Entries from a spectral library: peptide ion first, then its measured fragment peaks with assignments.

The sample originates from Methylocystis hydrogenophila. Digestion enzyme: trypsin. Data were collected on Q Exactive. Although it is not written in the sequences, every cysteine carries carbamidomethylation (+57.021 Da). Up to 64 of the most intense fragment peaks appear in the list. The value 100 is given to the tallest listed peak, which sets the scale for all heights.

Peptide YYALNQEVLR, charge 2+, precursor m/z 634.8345
136.08/100 = imm. Y
299.14/80 = a2
942.54/78 = y8
758.42/41 = y6
327.13/40 = b2
871.50/35 = y7
398.17/22 = b3
175.12/15 = y1
215.14/13
120.08/13
644.37/12 = y5
1105.60/11 = y9
129.10/10
1005.48/9
516.31/8 = y4
157.13/8 = int AL-28
826.50/8
288.20/7 = y2
277.12/7
387.27/6 = y3
110.07/6
235.11/6 = int YA
197.13/5
741.39/5 = y6-17
904.44/5
765.40/5
187.14/5
385.25/5
1104.56/4
185.13/4 = int AL
216.10/4
207.11/4 = int YA-28
147.11/4
789.41/4
249.12/4
925.51/3 = y8-17
878.49/3
228.13/3 = int LN
199.18/3
1054.62/3
650.37/3
169.13/3
617.34/3
243.13/3
186.12/3
91.05/3
955.55/3
601.33/3
329.18/3
702.39/2
297.16/2
326.17/2
102.06/2 = imm. E
496.30/2
101.07/2 = imm. Q
495.31/2
627.34/2 = y5-17
517.31/2
200.10/2
991.56/2
188.10/2
104.05/2
723.38/2
854.47/2 = y7-17
P(correct): 0.99

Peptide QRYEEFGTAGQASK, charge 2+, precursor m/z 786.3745
777.87/100 = prec-17(2+)
777.37/60 = prec-18(2+)
234.14/33 = y2
305.18/25 = y3
129.10/20 = y1-18
147.11/18 = y1
1338.61/17 = b12
1267.57/17 = b11
768.86/14
1082.49/14 = b9
490.26/14 = y5
706.32/13 = b5
1139.51/13 = b10
1011.45/11 = b8
1425.64/11 = b13
669.81/10 = b12(2+)
130.09/9 = y1-17
1310.61/9 = a12
561.29/8
853.38/8 = b6
216.13/8 = y2-18
866.44/8 = y9
719.37/8 = y8
577.27/7 = b4
768.36/6
634.29/6 = b11(2+)
497.22/6 = b8-18(2+)
532.74/6 = b9-18(2+)
570.26/5 = b10(2+)
1287.58/5 = y12
268.14/5 = b2-17
285.17/5 = b2
257.12/5 = int AGQ
995.48/5 = y10
910.41/5 = b7
578.77/5
506.23/5 = b8(2+)
660.80/5 = b12-18(2+)
433.24/5 = y4
625.29/4 = b11-18(2+)
1239.57/4 = a11
1240.56/4
569.76/4
186.09/4 = int GQ
1054.48/4
662.34/4 = y7
1443.63/4
1311.59/4
911.40/4
707.31/4
1250.53/3 = b11-17
541.75/3 = b9(2+)
661.29/3 = b12-17(2+)
625.78/3 = b11-17(2+)
579.27/3
570.75/3
993.43/3 = b8-18
1288.56/3
764.35/3
854.37/3
1124.51/3 = y11
416.21/3 = y4-17
722.34/3 = y13(2+)
713.82/3
P(correct): 0.99